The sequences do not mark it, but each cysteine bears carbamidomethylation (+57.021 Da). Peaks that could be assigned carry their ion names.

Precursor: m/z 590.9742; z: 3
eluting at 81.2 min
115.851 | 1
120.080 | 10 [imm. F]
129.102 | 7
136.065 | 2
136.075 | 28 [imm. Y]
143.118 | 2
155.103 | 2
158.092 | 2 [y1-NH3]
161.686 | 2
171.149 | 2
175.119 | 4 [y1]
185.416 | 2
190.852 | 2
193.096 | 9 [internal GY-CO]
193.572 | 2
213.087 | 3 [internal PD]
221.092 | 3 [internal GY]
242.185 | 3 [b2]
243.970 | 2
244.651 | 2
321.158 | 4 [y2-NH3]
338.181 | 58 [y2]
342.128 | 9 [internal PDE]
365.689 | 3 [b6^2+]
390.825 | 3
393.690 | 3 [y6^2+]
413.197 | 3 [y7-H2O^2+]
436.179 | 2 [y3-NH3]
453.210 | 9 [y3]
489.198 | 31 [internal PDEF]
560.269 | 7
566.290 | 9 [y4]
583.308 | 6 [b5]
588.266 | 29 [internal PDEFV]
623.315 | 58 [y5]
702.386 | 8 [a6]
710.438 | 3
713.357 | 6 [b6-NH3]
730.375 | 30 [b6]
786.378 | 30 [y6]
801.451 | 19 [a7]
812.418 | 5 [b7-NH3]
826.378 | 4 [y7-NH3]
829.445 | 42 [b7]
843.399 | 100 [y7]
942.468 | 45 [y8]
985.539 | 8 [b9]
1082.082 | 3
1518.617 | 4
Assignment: KIPDEFVVGYGLDYR (0.99)
Modifications: none
Formula: C83H123N19O24
Calculated monoisotopic mass: 1769.8988 Da
Matched intensity: 92%
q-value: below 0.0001
Protein: Hypoxanthine-guanine phosphoribosyltransferase (hpt, P65827)
Organism: Staphylococcus aureus
Precursor neutral mass: 1769.901 Da
Residues the ladder does not order: K1-I2, P3-E5

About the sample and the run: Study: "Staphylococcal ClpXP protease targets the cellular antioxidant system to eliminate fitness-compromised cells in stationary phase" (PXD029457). Sample origin: Staphylococcus aureus. Proteolysis: trypsin. The measurements were made on Orbitrap Fusion Lumos.